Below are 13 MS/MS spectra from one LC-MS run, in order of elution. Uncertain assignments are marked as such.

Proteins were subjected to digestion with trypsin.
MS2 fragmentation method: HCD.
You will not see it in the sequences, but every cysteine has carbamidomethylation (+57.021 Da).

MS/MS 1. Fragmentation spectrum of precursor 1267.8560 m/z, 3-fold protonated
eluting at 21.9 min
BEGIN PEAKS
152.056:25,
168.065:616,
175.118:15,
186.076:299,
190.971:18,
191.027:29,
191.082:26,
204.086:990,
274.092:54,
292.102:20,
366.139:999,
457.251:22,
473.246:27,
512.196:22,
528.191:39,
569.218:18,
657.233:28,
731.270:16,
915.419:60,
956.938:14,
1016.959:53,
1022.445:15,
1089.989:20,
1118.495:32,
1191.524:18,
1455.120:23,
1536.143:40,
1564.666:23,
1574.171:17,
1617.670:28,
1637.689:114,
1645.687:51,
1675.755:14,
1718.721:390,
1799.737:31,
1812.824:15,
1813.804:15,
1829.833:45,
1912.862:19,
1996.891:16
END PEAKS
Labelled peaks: no ion series assigned
Call: no reliable match

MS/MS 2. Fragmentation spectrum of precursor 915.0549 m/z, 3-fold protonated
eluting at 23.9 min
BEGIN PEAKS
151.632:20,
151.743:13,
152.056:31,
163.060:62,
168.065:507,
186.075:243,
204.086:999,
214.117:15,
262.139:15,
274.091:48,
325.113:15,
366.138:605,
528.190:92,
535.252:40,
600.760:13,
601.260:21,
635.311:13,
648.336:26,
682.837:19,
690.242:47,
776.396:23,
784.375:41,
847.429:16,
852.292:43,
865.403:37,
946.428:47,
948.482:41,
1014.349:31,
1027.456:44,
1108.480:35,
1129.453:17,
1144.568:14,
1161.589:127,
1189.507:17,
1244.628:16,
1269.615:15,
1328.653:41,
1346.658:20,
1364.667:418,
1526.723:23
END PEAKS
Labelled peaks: y2 (262.139), y4 (535.252), y5 (648.336), y6 (776.396), y7 (847.429), y8 (948.482), b2 (214.117), ox HexNAc-2H2O (168.065), ox HexNAc-H2O (186.075), ox HexNAc (204.086), ox HexHexNAc (366.138), ox Hex2HexNAc (528.190), Y1++ (682.837), Y2++ (784.375), Y3++ (865.403), Y4++ (946.428), Y5++ (1027.456), Y0 (1161.589), Y1 (1364.667)
Call: NVTAQICIDK, glycosylated (about 1582 Da of glycan, composition uncertain) [probable]

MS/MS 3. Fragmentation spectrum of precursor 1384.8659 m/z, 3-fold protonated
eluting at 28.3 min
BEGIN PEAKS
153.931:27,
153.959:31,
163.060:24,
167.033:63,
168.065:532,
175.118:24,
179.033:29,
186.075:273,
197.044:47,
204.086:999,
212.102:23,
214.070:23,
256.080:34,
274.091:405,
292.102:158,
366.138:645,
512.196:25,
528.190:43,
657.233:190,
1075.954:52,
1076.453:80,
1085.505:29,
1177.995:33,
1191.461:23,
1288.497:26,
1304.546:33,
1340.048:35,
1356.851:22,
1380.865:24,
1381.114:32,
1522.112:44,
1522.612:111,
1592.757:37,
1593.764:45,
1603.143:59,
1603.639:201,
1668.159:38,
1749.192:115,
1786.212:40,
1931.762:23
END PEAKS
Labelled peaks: no ion series assigned
Call: unknown

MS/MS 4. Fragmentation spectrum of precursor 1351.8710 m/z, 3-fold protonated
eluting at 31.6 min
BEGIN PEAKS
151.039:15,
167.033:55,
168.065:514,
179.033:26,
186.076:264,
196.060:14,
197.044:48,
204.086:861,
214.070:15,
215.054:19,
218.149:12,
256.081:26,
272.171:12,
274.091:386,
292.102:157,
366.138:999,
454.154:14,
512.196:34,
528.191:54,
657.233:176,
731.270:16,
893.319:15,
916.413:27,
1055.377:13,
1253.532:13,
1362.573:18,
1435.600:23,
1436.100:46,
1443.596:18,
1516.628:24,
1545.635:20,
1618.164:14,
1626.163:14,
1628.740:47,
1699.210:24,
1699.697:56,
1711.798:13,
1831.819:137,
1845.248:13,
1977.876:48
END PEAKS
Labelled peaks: no ion series assigned
Call: unidentified

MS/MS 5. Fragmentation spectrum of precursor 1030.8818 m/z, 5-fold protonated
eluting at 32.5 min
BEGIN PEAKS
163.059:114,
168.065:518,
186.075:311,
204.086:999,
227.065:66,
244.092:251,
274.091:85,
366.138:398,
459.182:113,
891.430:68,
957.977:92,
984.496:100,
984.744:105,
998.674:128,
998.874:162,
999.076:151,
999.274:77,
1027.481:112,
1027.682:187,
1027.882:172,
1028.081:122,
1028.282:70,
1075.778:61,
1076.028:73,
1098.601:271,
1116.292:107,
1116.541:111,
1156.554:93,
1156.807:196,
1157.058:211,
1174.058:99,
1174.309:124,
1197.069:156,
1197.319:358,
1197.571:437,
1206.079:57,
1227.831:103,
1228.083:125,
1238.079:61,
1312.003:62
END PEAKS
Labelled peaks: no ion series assigned
Call: unassigned

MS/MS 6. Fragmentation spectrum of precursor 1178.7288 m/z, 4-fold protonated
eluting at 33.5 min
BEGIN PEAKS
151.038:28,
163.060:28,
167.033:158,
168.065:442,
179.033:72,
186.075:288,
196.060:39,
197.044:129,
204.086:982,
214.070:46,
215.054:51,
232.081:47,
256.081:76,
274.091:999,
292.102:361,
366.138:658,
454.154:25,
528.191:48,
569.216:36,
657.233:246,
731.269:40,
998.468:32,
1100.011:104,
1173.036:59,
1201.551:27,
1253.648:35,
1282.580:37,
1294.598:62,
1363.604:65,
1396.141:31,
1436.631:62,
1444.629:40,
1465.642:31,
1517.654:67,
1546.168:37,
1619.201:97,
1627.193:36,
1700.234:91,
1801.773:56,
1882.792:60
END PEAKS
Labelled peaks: no ion series assigned
Call: no confident match

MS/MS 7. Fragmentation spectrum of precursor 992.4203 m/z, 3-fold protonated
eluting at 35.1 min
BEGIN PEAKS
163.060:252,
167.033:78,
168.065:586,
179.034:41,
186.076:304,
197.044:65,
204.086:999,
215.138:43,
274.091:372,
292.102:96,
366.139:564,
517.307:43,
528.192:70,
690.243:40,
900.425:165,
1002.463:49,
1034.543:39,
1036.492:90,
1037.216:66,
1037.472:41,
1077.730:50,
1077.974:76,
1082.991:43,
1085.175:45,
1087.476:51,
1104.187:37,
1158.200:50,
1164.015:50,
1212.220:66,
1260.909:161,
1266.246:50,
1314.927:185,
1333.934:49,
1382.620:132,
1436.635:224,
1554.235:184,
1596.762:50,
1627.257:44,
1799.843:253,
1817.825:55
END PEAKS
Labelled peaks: no ion series assigned
Call: no peptide assigned

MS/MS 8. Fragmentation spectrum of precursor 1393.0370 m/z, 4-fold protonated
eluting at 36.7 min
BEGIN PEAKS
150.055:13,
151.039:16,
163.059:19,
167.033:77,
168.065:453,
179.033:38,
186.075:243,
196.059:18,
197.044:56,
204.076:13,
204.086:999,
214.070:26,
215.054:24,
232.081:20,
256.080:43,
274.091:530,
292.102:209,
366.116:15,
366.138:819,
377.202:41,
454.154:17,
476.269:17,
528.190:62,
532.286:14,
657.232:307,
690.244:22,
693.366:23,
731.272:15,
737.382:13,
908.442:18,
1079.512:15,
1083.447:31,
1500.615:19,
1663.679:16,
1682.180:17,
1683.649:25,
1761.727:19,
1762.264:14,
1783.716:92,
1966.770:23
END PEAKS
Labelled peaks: y3 (377.202), y4 (476.269), y6 (737.382), y8 (908.442), y10 (1079.512), y14 (1500.615), y15 (1663.679), b14-NH3 (1683.649), ox HexNAc-2H2O (168.065), ox HexNAc-H2O (186.075), ox HexNAc (204.086), ox NeuAc-H2O (274.091), ox NeuAc (292.102), ox HexHexNAc (366.138), ox Hex2HexNAc (528.190), ox HexHexNAcNeuAc (657.232), Y0++ (1682.180), Y1++ (1783.716)
Call: YFYNGTSMACETFQYGGCM(+15.99)GNGNNFVTEK, glycosylated (about 2206 Da of glycan, composition uncertain) [probable]

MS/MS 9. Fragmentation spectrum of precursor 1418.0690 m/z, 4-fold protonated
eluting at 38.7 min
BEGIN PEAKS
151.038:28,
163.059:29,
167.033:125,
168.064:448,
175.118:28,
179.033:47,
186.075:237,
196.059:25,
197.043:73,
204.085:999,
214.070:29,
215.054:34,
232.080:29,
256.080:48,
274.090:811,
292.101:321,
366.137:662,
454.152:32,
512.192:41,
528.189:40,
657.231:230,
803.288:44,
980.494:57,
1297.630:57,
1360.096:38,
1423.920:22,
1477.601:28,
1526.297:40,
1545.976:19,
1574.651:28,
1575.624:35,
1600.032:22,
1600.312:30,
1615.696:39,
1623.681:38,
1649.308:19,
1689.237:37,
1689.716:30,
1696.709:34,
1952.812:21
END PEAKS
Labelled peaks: no ion series assigned
Call: not identified

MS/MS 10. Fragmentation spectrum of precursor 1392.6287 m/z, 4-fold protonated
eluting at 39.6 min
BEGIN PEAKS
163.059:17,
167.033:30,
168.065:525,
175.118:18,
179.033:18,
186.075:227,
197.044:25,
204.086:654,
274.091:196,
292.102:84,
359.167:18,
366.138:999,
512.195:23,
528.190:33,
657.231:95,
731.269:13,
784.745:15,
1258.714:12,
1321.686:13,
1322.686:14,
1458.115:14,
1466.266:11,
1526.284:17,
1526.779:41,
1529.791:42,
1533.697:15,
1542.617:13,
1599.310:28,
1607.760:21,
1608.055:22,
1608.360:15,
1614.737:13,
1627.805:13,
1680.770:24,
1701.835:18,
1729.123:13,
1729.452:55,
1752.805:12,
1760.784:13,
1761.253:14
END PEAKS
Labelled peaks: no ion series assigned
Call: no peptide assigned

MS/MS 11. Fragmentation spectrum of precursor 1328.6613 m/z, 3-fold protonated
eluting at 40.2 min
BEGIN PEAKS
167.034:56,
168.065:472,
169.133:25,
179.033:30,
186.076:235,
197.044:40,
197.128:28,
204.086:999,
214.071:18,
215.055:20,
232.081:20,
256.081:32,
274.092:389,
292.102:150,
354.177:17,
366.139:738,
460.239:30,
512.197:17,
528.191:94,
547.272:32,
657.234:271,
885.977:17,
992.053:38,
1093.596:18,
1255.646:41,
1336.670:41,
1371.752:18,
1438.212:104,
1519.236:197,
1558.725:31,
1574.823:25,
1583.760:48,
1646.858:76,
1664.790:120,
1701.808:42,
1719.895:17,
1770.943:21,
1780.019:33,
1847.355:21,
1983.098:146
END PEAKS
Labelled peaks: no ion series assigned
Call: not identified

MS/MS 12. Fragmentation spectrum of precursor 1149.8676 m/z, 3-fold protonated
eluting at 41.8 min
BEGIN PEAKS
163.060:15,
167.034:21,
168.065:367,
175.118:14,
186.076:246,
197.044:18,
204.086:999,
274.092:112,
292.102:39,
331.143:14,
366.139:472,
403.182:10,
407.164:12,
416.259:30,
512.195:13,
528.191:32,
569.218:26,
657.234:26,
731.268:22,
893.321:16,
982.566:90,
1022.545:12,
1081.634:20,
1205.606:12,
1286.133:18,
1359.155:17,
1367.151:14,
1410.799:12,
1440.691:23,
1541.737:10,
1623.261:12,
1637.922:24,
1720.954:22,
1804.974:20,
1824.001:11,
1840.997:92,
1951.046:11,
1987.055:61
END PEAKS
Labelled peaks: y1 (175.118), y3 (416.259), y8 (982.566), y9 (1081.634), y12 (1410.799), ox HexNAc-2H2O (168.065), ox HexNAc-H2O (186.076), ox HexNAc (204.086), ox HexHexNAc (366.139), ox HexHexNAcFuc (512.195), ox Hex2HexNAc (528.191), Y2++ (1022.545), Y0 (1637.922), Y1 (1840.997), Y1+Fuc (1987.055)
Call: NLTEVVPQLLDQLR, glycosylated (about 1810 Da of glycan, composition uncertain) [probable]

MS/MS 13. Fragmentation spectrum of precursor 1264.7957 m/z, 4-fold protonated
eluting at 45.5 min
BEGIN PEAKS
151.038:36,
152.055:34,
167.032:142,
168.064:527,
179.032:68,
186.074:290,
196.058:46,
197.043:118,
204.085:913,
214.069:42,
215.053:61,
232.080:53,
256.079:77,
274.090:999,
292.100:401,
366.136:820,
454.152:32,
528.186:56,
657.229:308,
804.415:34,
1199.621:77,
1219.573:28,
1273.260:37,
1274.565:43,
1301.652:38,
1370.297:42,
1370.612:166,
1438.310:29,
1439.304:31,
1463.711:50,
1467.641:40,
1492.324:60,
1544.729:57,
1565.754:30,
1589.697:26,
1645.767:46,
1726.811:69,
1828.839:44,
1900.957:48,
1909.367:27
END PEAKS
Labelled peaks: no ion series assigned
Call: no confident match